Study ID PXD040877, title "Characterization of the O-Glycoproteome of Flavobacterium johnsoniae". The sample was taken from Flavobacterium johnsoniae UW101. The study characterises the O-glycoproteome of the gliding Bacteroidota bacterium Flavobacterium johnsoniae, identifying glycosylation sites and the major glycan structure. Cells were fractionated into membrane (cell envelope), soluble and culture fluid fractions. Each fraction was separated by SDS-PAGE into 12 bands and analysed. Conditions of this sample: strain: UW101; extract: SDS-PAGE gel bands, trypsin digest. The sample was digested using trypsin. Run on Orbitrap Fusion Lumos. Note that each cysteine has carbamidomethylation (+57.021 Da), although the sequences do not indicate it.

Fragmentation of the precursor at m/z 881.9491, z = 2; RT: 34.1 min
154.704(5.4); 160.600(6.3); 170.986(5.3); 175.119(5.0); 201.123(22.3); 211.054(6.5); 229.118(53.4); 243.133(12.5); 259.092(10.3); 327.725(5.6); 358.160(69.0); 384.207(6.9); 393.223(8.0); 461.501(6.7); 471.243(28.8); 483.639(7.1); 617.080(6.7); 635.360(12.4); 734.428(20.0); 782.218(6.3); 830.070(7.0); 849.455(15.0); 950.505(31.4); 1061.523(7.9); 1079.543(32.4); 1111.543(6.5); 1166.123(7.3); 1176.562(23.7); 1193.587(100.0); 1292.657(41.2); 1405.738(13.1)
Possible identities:
#1 VEELVNETDVNKAFR (firm)
PTMs: none
Chemical formula: C76H123N21O27
Precursor error: -3.4 ppm
Explained intensity: 84%
Precursor neutral mass: 1761.884 Da
Interpreted peaks: y1 = 175.119; y3 = 393.223; y5 = 635.360; y6 = 734.428; y7 = 849.455; y8 = 950.505; y9 = 1079.543; y10 = 1193.587; y11 = 1292.657; y12 = 1405.738; b2 = 229.118; b3 = 358.160; b4 = 471.243; y10-NH3 = 1176.562; a2 = 201.123; EL internal = 243.133; EE internal = 259.092